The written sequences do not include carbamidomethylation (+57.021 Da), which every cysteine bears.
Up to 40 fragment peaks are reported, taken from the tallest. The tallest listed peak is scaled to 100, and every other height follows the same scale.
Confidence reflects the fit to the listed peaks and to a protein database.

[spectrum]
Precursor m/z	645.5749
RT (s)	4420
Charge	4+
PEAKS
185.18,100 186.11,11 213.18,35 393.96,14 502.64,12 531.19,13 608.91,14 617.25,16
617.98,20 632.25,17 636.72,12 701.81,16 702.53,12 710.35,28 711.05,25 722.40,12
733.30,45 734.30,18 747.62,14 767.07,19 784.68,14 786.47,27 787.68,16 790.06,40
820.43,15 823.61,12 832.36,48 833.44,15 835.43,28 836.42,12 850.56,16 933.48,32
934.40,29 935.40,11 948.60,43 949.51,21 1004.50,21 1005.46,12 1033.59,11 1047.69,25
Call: IVGAPMHDLLLWNN[Deamidated]ATVTTCHSK (0.65) or IVGAPMHDLLLWN[Deamidated]NATVTTCHSK (0.30)
The doubt is over which residue is modified.
Species: Mus musculus | Measured neutral mass: 2578.270 Da
Explained peaks (top candidate):
mz,ion
185.18,a2
213.18,b2
531.19,y4
617.25,y11²⁺
632.25,y5
710.35,y12²⁺
733.30,y6
734.30,y6+i
767.07,y13²⁺
790.06,y21³⁺
823.61,y14²⁺
832.36,y7
833.44,y7+i
933.48,y8
1004.50,y9
1005.46,y9+i
1047.69,b10

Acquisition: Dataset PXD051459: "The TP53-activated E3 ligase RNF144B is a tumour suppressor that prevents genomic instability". Taxonomy: Mus musculus. Sample details: material: oncogene-expressing (E1A, HRas G12V) mouse embryonic fibroblasts; genotype: control shRNA (Renilla); medium: DMEM with 10% FBS. The sample was digested using trypsin. Data were collected with HCD fragmentation on Orbitrap Eclipse. Fragment masses are of low resolution, good to about 0.5 m/z.